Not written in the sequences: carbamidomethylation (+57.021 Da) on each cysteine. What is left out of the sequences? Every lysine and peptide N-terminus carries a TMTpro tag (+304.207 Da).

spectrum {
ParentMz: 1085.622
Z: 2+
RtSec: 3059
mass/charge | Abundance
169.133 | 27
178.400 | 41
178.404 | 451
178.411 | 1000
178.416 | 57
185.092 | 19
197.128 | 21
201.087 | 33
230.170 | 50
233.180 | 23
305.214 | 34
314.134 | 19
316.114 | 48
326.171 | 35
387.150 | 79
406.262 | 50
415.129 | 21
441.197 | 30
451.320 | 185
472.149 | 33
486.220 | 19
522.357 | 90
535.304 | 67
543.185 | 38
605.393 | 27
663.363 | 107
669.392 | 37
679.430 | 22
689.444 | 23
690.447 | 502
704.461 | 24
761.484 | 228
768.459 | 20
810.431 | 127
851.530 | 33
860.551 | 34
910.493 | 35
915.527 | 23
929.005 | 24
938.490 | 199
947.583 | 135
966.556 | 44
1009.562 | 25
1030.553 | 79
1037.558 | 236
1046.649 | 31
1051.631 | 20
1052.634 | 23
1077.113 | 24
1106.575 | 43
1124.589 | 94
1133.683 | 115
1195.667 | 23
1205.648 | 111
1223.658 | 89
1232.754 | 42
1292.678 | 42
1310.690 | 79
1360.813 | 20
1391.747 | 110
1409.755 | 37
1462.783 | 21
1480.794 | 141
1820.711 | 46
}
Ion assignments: whole tag = 305.214 | b1 = 406.262 | y1 = 451.320 | y2 = 522.357 | b2 = 535.304 | b3 = 663.363 | y4 = 690.447 | y5 = 761.484 | b4 = 810.431 | y6 = 860.551 | a5 = 910.493 | b5 = 938.490 | y7 = 947.583 | a6 = 1009.562 | b6 = 1037.558 | y8 = 1046.649 | precursor-NH3^2 = 1077.113 | b7-H2O = 1106.575 | b7 = 1124.589 | y9 = 1133.683 | a8 = 1195.667 | b8-H2O = 1205.648 | b8 = 1223.658 | y10 = 1232.754 | b9-H2O = 1292.678 | b9 = 1310.690 | y11 = 1360.813 | b10-H2O = 1391.747 | b10 = 1409.755 | b11-H2O = 1462.783 | b11 = 1480.794
Suggested sequence: TEQFQVSVSVAPAAK (99%)
Chemical formula: C85[13C]14H162N20[15N]4O29 | Calculated monoisotopic mass: 2169.2291 Da | Explained intensity: 55% | Precursor neutral mass: 2169.229 Da

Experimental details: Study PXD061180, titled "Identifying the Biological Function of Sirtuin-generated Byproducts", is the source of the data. The sample was prepared from Homo sapiens. The sample: strain: HCT116; material: cell lysate; extract: soluble fraction after 48-58 °C heat gradient; multiplexed treatments: water control, O-acetyl-ADP-ribose, ADP-ribose, nicotinamide, NAD, AMP (1 mM each). Proteolysis was carried out with trypsin. Acquired on Orbitrap Fusion Lumos with HCD.